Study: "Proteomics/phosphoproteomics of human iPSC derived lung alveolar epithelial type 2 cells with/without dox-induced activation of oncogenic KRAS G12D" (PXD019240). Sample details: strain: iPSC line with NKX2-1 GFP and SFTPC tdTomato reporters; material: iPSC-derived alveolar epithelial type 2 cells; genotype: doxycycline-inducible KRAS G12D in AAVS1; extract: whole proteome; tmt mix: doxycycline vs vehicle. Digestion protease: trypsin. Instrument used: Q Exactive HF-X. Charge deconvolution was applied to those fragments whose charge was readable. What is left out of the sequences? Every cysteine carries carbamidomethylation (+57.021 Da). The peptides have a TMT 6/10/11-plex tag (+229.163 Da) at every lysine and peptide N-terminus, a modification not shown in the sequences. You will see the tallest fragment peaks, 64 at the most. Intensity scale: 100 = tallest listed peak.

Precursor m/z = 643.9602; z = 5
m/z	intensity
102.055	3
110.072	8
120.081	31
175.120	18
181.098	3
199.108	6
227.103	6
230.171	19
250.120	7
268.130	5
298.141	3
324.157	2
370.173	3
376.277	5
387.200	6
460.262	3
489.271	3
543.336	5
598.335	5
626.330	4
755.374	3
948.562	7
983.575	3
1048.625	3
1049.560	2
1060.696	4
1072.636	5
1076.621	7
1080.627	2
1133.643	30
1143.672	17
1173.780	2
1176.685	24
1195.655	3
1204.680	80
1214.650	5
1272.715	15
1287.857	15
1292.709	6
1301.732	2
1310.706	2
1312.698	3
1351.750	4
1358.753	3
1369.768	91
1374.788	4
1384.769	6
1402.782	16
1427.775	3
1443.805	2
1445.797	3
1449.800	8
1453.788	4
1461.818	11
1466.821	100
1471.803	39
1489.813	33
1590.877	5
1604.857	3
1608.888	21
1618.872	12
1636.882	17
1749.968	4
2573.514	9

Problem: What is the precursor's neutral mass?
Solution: The neutral mass is 3214.765 Da, from (m/z − 1.00728) × 5.

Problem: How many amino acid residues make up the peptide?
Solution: Length: 23 residues.

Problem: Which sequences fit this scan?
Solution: {"TEMKQGAPTSFLPPEASQLKPDR": "99%"}

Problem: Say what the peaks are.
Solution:
- 102.055: imm(E)
- 120.081: imm(F)
- 175.120: y1
- 181.098: PT-H2O internal
- 199.108: PT internal
- 227.103: PE internal
- 230.171: cleaved tag
- 298.141: PEA internal
- 324.157: PPE internal
- 370.173: y3-NH3
- 387.200: y3
- 460.262: b2
- 948.562: b4
- 1048.625: a5
- 1072.636: y7
- 1076.621: b5
- 1133.643: b6
- 1143.672: y8
- 1176.685: a7
- 1204.680: b7
- 1272.715: y9
- 1301.732: b8
- 1351.750: y10-H2O
- 1369.768: y10
- 1374.788: a9
- 1384.769: b9-H2O
- 1402.782: b9
- 1449.800: y11-NH3
- 1461.818: a10
- 1466.821: y11
- 1471.803: b10-H2O
- 1489.813: b10
- 1608.888: a11
- 1618.872: b11-H2O
- 1636.882: b11
- 1749.968: b12

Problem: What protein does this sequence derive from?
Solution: Heterogeneous nuclear ribonucleoprotein U-like protein 1 (HNRNPUL1, Q9BUJ2), residues 143 to 165.

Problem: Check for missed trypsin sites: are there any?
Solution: 1, on the C-terminal side of K4.

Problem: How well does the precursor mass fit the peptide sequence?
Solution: Calc. m/z 643.9599, error +0.5 ppm.